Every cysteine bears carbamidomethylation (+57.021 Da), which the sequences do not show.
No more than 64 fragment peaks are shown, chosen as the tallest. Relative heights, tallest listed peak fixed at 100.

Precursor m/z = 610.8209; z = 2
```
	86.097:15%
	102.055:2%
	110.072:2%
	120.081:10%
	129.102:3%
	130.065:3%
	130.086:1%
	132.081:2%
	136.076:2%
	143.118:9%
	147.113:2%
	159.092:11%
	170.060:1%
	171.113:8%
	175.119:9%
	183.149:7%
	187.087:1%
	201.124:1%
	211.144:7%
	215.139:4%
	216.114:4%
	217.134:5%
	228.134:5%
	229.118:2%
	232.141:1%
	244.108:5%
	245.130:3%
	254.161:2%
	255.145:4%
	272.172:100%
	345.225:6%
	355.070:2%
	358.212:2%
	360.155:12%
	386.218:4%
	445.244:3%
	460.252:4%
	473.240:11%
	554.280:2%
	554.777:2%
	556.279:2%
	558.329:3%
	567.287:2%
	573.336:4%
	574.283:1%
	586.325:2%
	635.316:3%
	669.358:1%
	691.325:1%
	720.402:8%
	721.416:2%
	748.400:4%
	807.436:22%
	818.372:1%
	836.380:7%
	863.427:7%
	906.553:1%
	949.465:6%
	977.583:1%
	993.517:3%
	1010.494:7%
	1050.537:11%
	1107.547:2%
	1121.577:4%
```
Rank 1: VAGWSFIDLGR [90%]
Monoisotopic mass: 1219.6350 Da
Mass error: -6.3 ppm
Cleavages seen: 10 of 10
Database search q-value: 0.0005
Observed mass: 1219.627 Da
Order taken from the database: none
Fragment matches: y(1) at 175.119 | y(2) at 232.141 | y(3) at 345.225 | y(4) at 460.252 | y(5) at 573.336 | y(6) at 720.402 | y(7) at 807.436 | y(8) at 993.517 | y(9) at 1050.537 | y(10) at 1121.577 | b(2) at 171.113 | b(3) at 228.134 | a(2) at 143.118 | immonium L/I at 86.097 | immonium F at 120.081 | immonium W at 159.092

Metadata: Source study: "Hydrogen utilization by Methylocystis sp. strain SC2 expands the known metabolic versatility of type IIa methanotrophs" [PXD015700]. The biological source of the sample is Methylocystis hydrogenophila. Conditions of this sample: strain: SC2; material: cells. Peptides were produced with trypsin as the protease. Spectra from Q Exactive.